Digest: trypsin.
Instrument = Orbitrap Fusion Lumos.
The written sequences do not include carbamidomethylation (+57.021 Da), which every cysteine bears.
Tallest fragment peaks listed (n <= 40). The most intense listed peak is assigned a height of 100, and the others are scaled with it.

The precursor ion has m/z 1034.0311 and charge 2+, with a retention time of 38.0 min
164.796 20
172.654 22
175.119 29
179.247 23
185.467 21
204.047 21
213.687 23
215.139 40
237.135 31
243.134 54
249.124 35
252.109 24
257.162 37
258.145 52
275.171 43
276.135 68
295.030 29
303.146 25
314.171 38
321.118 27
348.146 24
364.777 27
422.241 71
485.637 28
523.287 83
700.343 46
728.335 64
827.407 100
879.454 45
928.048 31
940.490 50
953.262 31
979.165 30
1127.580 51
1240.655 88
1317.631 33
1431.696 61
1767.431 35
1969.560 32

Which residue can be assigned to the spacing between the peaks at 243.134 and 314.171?
Taking the difference yields 71.037, in agreement with alanine (A), residue mass 71.037.

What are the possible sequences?
IEAYNHVITFENITFQK 0.99

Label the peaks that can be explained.
215.139 = a2, 237.135 = internal HV, 243.134 = b2, 249.124 = internal TF, 252.109 = internal NH, 257.162 = y2-H2O, 258.145 = y2-NH3, 275.171 = y2, 276.135 = internal FQ, 314.171 = b3, 422.241 = y3, 523.287 = y4, 700.343 = a6, 728.335 = b6, 827.407 = b7, 879.454 = y7, 940.490 = b8, 1127.580 = y9, 1240.655 = y10, 1317.631 = b11, 1431.696 = b12

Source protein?
Hypothetical lipoprotein (Fjoh_2510, A5FGY9), residues 144 to 160.

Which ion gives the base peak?
m/z 827.407 is assigned as b7, that is, the first 7 residues (IEAYNHV), charge 1+.

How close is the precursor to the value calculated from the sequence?
Computed m/z 1034.0309, giving +0.2 ppm error.

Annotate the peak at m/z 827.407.
The peak at m/z 827.407 is the ion b7, which here means the first 7 residues (IEAYNHV), charge 1+.